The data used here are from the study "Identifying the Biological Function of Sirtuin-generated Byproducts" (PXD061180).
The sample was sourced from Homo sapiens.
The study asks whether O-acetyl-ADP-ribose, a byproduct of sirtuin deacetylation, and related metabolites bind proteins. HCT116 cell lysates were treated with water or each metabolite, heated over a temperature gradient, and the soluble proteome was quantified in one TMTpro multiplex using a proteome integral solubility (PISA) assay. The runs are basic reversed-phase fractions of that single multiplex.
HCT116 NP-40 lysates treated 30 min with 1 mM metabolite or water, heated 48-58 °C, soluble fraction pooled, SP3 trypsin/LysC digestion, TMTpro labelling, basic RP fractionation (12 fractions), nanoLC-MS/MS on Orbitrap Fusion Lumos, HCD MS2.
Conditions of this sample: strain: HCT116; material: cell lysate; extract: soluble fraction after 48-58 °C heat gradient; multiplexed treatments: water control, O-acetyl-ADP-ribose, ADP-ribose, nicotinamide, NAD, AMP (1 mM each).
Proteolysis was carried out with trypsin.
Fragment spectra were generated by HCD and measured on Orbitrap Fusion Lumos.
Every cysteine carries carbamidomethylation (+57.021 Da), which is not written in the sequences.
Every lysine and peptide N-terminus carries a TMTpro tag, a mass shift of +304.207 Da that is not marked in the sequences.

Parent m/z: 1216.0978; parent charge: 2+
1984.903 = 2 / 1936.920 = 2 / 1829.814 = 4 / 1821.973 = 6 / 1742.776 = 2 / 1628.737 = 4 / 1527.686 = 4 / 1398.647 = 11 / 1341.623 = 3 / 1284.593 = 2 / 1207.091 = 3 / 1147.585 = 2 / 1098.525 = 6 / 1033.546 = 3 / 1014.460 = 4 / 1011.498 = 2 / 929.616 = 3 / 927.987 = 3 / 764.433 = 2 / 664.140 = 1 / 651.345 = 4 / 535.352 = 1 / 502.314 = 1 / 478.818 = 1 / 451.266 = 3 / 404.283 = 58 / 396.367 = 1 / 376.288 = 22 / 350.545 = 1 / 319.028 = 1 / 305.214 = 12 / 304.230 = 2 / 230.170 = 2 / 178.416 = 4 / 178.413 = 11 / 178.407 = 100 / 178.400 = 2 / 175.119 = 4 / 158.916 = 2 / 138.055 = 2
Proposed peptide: VPTSNTEGGWSCSLAEYIR, near certain, 99%
PTMs: only the fixed ones
Monoisotopic mass: 2430.1810 Da
Mass error: +0.0 ppm
Explained intensity: 50%
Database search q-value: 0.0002
Taxon: Homo sapiens
Neutral mass: 2430.181 Da
Residues the ladder does not order: P2-T3, C12-S13, A15-E16, Y17-I18
Labelled peaks:
- 175.119: y1
- 305.214: cleaved tag
- 376.288: a1
- 404.283: b1
- 451.266: y3
- 651.345: y5
- 764.433: y6
- 1011.498: y8
- 1014.460: y18++
- 1033.546: b7
- 1098.525: y9
- 1147.585: b9
- 1207.091: parent-H2O++
- 1284.593: y10
- 1341.623: y11
- 1398.647: y12
- 1527.686: y13
- 1628.737: y14
- 1742.776: y15
- 1829.814: y16